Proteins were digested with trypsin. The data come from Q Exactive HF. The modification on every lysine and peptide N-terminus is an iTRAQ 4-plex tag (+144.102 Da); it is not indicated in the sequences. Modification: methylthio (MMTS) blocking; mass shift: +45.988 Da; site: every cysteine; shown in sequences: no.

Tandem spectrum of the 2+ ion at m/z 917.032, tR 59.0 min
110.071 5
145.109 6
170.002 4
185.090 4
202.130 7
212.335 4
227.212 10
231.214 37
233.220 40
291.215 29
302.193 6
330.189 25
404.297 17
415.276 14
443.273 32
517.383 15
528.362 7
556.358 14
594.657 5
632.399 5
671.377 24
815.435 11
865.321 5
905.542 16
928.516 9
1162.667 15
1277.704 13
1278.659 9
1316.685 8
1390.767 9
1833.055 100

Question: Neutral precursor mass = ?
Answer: From (m/z − 1.00728) × 2 we get 1832.049 Da.

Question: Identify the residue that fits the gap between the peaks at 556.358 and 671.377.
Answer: Gap 115.019: aspartate (D), residue mass 115.027.

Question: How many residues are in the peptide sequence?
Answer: Number of residues: 15.

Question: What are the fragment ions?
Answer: y1 = 291.215; y2 = 404.297; y3 = 517.383; y4 = 632.399; y7 = 905.542; y10 = 1162.667; y11 = 1277.704; y12 = 1390.767; b1 = 202.130; b2 = 330.189; b3 = 443.273; b4 = 556.358; b5 = 671.377; b7 = 815.435; b8 = 928.516; b12 = 1316.685; a2 = 302.193; a3 = 415.276; a4 = 528.362; parent = 1833.055; cleaved tag = 145.109

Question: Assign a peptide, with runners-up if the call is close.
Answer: GQLLDSGITTADILK, probability 99%

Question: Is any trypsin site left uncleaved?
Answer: There are none.

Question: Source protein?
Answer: Eukaryotic translation initiation factor isoform 4G-1 (Q03387, Triticum aestivum), residues 231 to 245; number of other genes with the same peptide: 4.

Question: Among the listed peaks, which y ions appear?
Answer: y1, y2, y3, y4, y7, y10, y11 and y12.